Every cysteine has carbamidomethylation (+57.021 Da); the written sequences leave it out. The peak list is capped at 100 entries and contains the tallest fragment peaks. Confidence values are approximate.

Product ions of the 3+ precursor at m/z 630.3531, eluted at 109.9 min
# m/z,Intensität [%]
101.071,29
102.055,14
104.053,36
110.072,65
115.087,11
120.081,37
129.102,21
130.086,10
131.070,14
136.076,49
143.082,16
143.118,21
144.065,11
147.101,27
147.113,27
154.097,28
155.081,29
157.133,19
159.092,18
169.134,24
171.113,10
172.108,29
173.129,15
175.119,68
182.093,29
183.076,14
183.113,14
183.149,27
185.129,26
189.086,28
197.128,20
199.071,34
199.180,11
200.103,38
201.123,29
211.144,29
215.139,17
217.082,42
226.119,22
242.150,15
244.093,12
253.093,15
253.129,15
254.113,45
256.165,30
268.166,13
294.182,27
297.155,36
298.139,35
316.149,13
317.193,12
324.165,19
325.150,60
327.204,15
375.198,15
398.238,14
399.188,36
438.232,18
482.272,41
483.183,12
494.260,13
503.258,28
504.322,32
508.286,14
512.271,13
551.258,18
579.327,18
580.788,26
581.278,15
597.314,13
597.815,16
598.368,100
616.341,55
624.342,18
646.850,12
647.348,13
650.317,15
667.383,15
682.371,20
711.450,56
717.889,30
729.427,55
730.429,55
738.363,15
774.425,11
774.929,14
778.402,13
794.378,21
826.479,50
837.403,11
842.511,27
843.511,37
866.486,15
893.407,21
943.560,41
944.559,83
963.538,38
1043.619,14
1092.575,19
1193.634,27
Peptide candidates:
* QAAALAAVTEHDLPALAAR (prob. 90%)
Modifications: none
Monoisotopic mass: 1888.0167 Da
Mass error: +11.0 ppm
Protein: Uncharacterized protein (CHLRE_07g325751v5, A0A2K3DJH0)
Location: 459-477
Organism: Chlamydomonas reinhardtii
Annotation: 175.119 [y1] | 317.193 [y3] | 598.368 [y6] | 711.450 [y7] | 826.479 [y8] | 963.538 [y9] | 482.272 [y9^2] | 1092.575 [y10] | 1193.634 [y11] | 597.314 [y11^2] | 646.850 [y12^2] | 682.371 [y13^2] | 717.889 [y14^2] | 774.425 [y15^2] | 200.103 [b2] | 182.093 [b2-H2O] | 183.076 [b2-NH3] | 253.129 [b3-H2O] | 254.113 [b3-NH3] | 324.165 [b4-H2O] | 325.150 [b4-NH3] | 438.232 [b5-NH3] | 508.286 [b6-H2O] | 579.327 [b7-H2O] | 580.788 [b12-H2O^2] | 581.278 [b12-NH3^2] | 101.071 [a1] | 172.108 [a2] | 624.342 [prec-H2O^3] | 242.150 [int(AAV)] | 256.165 [int(AAL)] | 327.204 [int(AAAL)] | 483.183 [int(TEHD)] | 102.055 [E immonium] | 110.072 [H immonium] | 597.815 [y11^2 M+1] | 647.348 [y12^2 M+1] | 774.929 [y15^2 M+1]

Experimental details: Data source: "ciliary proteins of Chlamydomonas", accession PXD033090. Sampled organism(s): Chlamydomonas reinhardtii. Experimental condition: strain: 21gr (CC-1690, mt+); genotype: wild type; material: cilia. Proteins were cut into peptides with trypsin. Note that the data were acquired on Q Exactive HF with HCD fragmentation.